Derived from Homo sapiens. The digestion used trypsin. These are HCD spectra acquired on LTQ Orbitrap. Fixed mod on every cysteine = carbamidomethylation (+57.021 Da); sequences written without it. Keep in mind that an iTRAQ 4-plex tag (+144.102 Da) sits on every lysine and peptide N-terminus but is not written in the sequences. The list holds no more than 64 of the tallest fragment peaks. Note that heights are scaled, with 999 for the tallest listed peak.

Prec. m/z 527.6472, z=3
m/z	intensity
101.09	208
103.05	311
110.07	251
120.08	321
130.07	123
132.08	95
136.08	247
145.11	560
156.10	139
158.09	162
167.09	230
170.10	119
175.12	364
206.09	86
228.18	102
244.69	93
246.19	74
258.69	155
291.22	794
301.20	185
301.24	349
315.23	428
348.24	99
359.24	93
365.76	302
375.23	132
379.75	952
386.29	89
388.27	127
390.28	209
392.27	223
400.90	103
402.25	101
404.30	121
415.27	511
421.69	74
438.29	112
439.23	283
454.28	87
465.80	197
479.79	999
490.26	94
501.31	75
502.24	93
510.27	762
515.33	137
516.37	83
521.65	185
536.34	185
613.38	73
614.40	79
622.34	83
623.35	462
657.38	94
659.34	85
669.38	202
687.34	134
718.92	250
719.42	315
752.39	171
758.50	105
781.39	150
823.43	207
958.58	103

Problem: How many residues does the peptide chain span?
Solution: A total of 11 residues.

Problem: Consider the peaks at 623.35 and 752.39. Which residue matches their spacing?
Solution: The gap amounts to 129.04; the matching residue is glutamate (E) at residue mass 129.04.

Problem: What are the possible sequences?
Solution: VKLEAEIATYR, 0.99

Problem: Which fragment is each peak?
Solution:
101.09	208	?
103.05	311	?
110.07	251	?
120.08	321	?
130.07	123	?
132.08	95	?
136.08	247	immonium Y
145.11	560	whole tag
156.10	139	?
158.09	162	y1-NH3
167.09	230	?
170.10	119	?
175.12	364	y1
206.09	86	?
228.18	102	?
244.69	93	?
246.19	74	?
258.69	155	b2++
291.22	794	?
301.20	185	?
301.24	349	?
315.23	428	b3++
348.24	99	?
359.24	93	?
365.76	302	?
375.23	132	?
379.75	952	b4++
386.29	89	KL internal
388.27	127	?
390.28	209	?
392.27	223	?
400.90	103	?
402.25	101	?
404.30	121	?
415.27	511	b5++
421.69	74	?
438.29	112	?
439.23	283	y3
454.28	87	?
465.80	197	?
479.79	999	b6++
490.26	94	?
501.31	75	?
502.24	93	?
510.27	762	y4
515.33	137	KLE internal
516.37	83	b2
521.65	185	parent-H2O+++
536.34	185	b7++
613.38	73	b9-H2O++
614.40	79	?
622.34	83	?
623.35	462	y5
657.38	94	?
659.34	85	?
669.38	202	y10++
687.34	134	?
718.92	250	?
719.42	315	?
752.39	171	y6
758.50	105	b4
781.39	150	?
823.43	207	y7
958.58	103	b6